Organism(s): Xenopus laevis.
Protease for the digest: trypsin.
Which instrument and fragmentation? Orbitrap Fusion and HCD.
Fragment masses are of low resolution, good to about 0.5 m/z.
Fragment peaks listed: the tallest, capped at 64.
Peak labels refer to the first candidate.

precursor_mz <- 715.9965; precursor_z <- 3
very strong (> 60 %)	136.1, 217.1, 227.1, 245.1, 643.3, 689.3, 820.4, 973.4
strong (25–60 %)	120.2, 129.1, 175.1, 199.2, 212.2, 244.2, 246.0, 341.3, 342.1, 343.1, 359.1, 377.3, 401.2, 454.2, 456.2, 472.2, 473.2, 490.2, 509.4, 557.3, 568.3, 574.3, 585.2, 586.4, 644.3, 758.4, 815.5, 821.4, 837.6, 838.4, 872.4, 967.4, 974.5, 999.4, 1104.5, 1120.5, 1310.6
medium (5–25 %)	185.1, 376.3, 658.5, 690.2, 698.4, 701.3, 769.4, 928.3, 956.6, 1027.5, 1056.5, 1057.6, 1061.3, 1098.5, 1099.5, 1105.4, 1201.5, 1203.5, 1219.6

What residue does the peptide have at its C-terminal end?
The residue is arginine (R).

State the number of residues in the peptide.
Residue count: 19.

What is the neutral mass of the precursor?
First m/z − 1.00728, then × 3: 2144.968 Da.

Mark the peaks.
820.4 = y8 | 689.3 = y7 | 136.1 = Imm-Y | 821.4 = y8 isotope | 574.3 = y6 | 175.1 = y1 | 967.4 = y9 | 120.2 = Imm-F | 244.2 = y5++ | 557.3 = y6-NH3 | 690.2 = y7 isotope | 1098.5 = y10 | 769.4 = y14++

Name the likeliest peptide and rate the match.
IYFGQDIPNMFMDSSAGPR
Conf.: near certain, 99%
Alternative assignments: none

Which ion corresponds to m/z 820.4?
m/z 820.4 is identified as y8, representing the last 8 residues (MDSSAGPR), charge 1+.

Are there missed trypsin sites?
None present.